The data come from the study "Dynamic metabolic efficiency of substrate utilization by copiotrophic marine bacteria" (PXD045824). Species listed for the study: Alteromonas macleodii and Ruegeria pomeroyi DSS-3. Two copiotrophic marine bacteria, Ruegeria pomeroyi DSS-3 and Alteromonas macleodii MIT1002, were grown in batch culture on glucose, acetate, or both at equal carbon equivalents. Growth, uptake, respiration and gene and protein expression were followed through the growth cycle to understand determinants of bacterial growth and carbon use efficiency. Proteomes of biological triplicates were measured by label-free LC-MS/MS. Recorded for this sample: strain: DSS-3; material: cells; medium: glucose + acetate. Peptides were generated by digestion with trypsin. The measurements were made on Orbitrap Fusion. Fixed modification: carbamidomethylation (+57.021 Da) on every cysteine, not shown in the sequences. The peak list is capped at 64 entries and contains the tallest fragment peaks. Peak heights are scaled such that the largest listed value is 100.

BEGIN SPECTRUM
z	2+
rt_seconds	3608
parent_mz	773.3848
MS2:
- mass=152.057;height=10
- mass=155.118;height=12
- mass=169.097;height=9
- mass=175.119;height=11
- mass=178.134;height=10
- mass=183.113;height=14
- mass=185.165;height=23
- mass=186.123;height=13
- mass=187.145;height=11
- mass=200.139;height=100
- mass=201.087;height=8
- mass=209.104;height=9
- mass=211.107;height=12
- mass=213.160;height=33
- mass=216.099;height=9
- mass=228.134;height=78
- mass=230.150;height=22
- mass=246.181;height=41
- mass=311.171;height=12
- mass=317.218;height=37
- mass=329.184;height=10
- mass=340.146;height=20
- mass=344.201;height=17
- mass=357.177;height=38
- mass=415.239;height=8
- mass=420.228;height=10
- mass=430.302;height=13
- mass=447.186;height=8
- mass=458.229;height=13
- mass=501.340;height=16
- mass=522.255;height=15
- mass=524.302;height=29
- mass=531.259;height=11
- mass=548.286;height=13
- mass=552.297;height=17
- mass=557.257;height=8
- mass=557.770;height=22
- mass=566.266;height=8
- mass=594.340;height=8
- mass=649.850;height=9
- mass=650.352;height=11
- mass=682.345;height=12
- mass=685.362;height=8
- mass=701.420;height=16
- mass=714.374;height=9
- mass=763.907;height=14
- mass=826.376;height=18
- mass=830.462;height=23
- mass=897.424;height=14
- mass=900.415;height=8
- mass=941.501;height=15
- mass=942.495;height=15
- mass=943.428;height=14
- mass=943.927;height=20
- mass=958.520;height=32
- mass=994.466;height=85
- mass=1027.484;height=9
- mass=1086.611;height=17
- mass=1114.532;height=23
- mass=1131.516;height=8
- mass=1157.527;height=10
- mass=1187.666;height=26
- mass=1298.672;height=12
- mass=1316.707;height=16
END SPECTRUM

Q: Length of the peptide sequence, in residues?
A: Number of residues: 13.

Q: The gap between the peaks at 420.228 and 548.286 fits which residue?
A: The separation is 128.058, consistent with glutamine (Q) at residue mass 128.059.

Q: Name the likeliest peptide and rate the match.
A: IVMAHPAYDQCIK
Confidence in the match: 0.99

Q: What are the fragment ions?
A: 420.228: y3 | 548.286: y4 | 826.376: y6 | 994.466: y8 | 1131.516: y9 | 566.266: y9 2+ | 213.160: b2 | 344.201: b3 | 415.239: b4 | 552.297: b5 | 531.259: y4-NH3 | 557.257: y9-H2O 2+ | 185.165: a2 | 524.302: a5 | 340.146: int MAH | 447.186: int PAYD
Looks chimeric with: NLETKQEAEALAVK/2 at m/z 772.42, with 228.134: b2 | 246.181: y2 | 317.218: y3 | 357.177: b3 | 430.302: y4 | 501.340: y5 | 701.420: y7 | 714.374: b6 | 830.462: y8 | 958.520: y9 | 1086.611: y10 | 1114.532: b10 | 1187.666: y11 | 1316.707: y12